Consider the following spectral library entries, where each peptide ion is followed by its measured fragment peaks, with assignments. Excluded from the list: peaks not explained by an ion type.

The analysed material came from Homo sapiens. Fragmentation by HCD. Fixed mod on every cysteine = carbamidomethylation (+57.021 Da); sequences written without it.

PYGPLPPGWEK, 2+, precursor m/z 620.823
127.087	4 = int(GP-CO)
129.103	13 = y(1)-H2O
130.086	6 = y(1)-NH3
136.076	18 = immonium Y
147.113	9 = y(1)
155.082	6 = int(GP)
183.149	9 = int(PL-CO)
211.145	7 = int(PL)
233.129	99 = a(2)
258.146	6 = y(2)-H2O
261.124	45 = b(2)
268.166	5 = int(GPL)
276.156	4 = y(2)
318.146	37 = b(3)
500.288	20 = a(5)
528.284	21 = b(5)
567.259	5 = int(PPGWE)
611.819	6 = prec-H2O++
616.306	11 = y(5)
625.337	5 = b(6)
695.355	9 = y(6)-H2O
713.363	100 = y(6)
826.444	5 = y(7)
923.502	23 = y(8)
980.522	88 = y(9)
1143.594	14 = y(10)
Posterior probability: 99%

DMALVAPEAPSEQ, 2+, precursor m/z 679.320
130.050	11 = y(1)-NH3
147.076	26 = y(1)
169.097	4 = int(AP)
185.128	4 = int(AL)
203.084	5 = int(MA)
213.158	4 = int(LV)
219.079	26 = a(2)
247.074	55 = b(2)
258.108	20 = y(2)-H2O
296.123	17 = int(PSE-H2O)
298.139	20 = int(APE)
314.135	7 = int(PSE)
316.167	9 = int(MAL)
318.110	100 = b(3)
363.149	4 = y(3)
431.195	31 = b(4)
460.201	68 = y(4)
531.241	20 = y(5)
611.264	10 = int(PEAPSE)
757.333	23 = y(7)
828.374	11 = y(8)
Posterior probability: 99%